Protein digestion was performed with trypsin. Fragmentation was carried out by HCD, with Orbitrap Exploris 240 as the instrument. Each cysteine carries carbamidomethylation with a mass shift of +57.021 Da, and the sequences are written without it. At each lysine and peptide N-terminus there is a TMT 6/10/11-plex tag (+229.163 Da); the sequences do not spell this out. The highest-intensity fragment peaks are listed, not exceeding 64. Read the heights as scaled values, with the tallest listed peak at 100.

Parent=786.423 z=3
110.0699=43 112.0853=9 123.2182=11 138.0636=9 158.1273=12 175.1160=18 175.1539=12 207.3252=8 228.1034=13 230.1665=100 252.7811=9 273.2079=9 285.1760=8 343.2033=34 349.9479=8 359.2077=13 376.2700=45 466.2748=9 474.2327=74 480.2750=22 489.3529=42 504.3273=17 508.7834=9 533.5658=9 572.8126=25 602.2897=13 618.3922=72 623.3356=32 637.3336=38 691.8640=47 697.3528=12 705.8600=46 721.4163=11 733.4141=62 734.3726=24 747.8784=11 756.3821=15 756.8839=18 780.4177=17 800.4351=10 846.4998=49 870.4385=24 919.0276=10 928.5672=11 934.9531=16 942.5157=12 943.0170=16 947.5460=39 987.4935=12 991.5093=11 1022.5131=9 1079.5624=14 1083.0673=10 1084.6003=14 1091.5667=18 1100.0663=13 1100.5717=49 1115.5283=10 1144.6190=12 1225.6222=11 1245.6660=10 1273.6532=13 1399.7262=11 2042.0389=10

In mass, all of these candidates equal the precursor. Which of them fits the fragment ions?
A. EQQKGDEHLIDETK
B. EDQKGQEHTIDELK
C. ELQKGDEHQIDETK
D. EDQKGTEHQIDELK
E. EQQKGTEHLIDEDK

Option B: EDQKGQEHTIDELK. How many b and y ions match? 9 for A, 19 for B, 3 for C, 13 for D and 3 for E.

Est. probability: 99%
Peak labels:
110.0699,immonium H
230.1665,cleaved tag
359.2077,b1
376.2700,y1
474.2327,b2
480.2750,b4²⁺
489.3529,y2
508.7834,b5²⁺
572.8126,b6²⁺
602.2897,b3
618.3922,y3
637.3336,b7²⁺
697.3528,b8-NH3²⁺
705.8600,b8²⁺
733.4141,y4
747.8784,b9-NH3²⁺
756.3821,b9²⁺
756.8839,b9²⁺ 13C
780.4177,parent-H2O³⁺
846.4998,y5
870.4385,b11²⁺
934.9531,b12²⁺
942.5157,y12²⁺
943.0170,y12²⁺ 13C
947.5460,y6
991.5093,b13²⁺
1084.6003,y7
1144.6190,b6
1245.6660,a7
1273.6532,b7